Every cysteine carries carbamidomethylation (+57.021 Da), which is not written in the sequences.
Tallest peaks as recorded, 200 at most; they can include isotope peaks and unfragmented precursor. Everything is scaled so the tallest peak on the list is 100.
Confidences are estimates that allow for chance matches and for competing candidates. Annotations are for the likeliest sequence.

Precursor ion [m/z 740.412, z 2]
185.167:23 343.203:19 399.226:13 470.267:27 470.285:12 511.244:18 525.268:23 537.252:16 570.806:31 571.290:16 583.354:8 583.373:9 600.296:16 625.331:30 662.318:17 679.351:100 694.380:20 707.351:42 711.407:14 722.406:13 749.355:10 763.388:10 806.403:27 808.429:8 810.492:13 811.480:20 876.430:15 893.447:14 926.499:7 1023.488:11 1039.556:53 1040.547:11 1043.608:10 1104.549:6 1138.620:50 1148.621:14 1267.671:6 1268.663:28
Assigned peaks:
y(10)+ 1039.56
y(11)+ 1138.62
y(12)-H2O++ 625.33
y(4)+ 470.27
a(2)+ 185.17
y(6)-NH3+ 694.38
y(6)+ 711.41
y(7)+ 810.49
y(5)+ 583.35
y(12)+ 1267.67
Assignment: LVEVGGDVQLHSVK (prob. 0.99)
PTMs: none
Molecular formula: C65H110N18O21
From protein: Galectin (Lgals7, Q9CRB1)
Protein positions: 121-134
Species: Mus musculus
Measured neutral mass: 1478.809 Da
Order not fixed by the main ion series: L1-V2, G5-D7, H11-K14

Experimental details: Species: Mus musculus. Conditions of this sample: material: sperm from caudal epididymis; time: 8 weeks old; multiplexed genotypes: Tmem232 knockout and wild type. Digestion was done with trypsin. The instrument was timsTOF Pro. Fragment m/z values are singly charged equivalents where a charge could be assigned, and as recorded otherwise.